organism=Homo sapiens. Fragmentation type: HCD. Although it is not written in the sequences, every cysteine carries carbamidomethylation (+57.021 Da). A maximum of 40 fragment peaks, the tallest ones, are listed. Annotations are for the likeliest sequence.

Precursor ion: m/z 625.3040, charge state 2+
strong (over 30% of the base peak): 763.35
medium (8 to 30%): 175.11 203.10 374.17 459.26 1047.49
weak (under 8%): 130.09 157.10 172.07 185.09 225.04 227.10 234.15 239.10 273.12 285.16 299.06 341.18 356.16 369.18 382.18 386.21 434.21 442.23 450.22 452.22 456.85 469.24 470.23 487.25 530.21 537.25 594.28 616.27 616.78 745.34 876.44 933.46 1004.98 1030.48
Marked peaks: 234.15 = y_2; 450.22 = y_4; 537.25 = y_5; 763.35 = y_7; 382.18 = y_7++; 876.44 = y_8; 933.46 = y_9; 1047.49 = y_10; 203.10 = b_2; 374.17 = b_4; 487.25 = b_5; 130.09 = y_1-NH3; 745.34 = y_7-H2O; 1030.48 = y_10-NH3; 185.09 = b_2-H2O; 356.16 = b_4-H2O; 469.24 = b_5-H2O; 470.23 = b_5-NH3; 175.11 = a_2; 459.26 = a_5; 172.07 = NG internal; 227.10 = PE internal; 273.12 = TNG internal; 285.16 = NGL internal; 386.21 = TNGL internal; 530.21 = PESTD internal
Suggested sequence: TTNGLPESTDSK, 0.99
Modified residues: none; Chemical formula: C50H84N14O23; Mass error: +8.1 ppm; Share of listed intensity explained: 88%; Bond coverage: 7 of 11; Protein match: Serine/threonine-protein phosphatase 4 regulatory subunit 2 (PPP4R2, Q9NY27); Location: 189-200; Taxon: Homo sapiens; Neutral mass: 1248.593 Da